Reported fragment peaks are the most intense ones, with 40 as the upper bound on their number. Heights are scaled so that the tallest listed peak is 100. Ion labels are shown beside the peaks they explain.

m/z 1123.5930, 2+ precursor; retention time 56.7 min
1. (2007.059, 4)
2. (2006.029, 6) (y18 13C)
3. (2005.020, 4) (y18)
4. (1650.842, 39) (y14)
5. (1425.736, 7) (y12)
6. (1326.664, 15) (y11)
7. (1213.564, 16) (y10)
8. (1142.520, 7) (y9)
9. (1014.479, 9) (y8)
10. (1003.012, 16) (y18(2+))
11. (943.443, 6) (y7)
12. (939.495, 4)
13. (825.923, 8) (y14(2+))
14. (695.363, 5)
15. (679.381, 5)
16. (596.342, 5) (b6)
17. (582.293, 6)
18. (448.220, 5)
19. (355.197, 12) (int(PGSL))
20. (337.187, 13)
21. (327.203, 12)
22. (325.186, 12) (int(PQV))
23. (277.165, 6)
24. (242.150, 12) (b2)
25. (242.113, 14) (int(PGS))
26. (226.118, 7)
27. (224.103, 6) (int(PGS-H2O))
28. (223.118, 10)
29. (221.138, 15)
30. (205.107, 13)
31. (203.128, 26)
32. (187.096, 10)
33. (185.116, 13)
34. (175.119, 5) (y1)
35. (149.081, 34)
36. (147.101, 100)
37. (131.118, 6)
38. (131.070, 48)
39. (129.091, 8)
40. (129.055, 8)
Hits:
* LQPGSLPQVLAQATEMLYMR - 0.90
Formula: C99H164N26O29S2
Share of listed intensity explained: 36%
Backbone bonds with an ion: 9 of 19
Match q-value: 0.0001
From protein: Nuclear cap-binding protein subunit 1 (NCBP1, Q09161)
Location: 382-401
Taxon: Homo sapiens

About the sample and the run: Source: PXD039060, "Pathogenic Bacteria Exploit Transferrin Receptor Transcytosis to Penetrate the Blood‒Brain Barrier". The sample is from Homo sapiens. Experimental condition: strain: HBMEC (human brain microvascular endothelial cells). The protease used was trypsin. Mass spectrometer: Q Exactive HF. Fragmentation method: HCD.